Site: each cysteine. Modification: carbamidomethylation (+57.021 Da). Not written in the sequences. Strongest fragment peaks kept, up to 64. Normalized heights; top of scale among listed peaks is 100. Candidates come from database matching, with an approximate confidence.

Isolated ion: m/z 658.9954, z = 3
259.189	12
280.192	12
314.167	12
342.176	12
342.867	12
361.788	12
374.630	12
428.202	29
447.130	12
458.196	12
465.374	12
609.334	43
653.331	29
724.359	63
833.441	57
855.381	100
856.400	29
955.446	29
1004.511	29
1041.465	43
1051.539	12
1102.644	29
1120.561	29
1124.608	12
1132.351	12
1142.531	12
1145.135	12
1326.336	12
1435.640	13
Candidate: KFESDILTSVMDSFVEK
How sure: strong
PTMs: none
Elemental formula: C88H139N19O30S
Calculated monoisotopic mass: 1973.9656 Da
Error: -0.6 ppm
Intensity explained: 51%
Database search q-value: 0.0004
Residues whose order the peaks leave open: K1-L7, T8-V10, S13-K17
Annotation: 609.334 (y5), 724.359 (y6), 855.381 (y7), 428.202 (y7²⁺), 1142.531 (y10), 833.441 (b7), 1004.511 (b9-NH3), 653.331 (parent-NH3³⁺)

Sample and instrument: The sample: organism: Schwanniomyces etchellsii; strain: CECT 11406; material: yeast cells. Digestion enzyme: trypsin. The measurements were made on TripleTOF 6600+.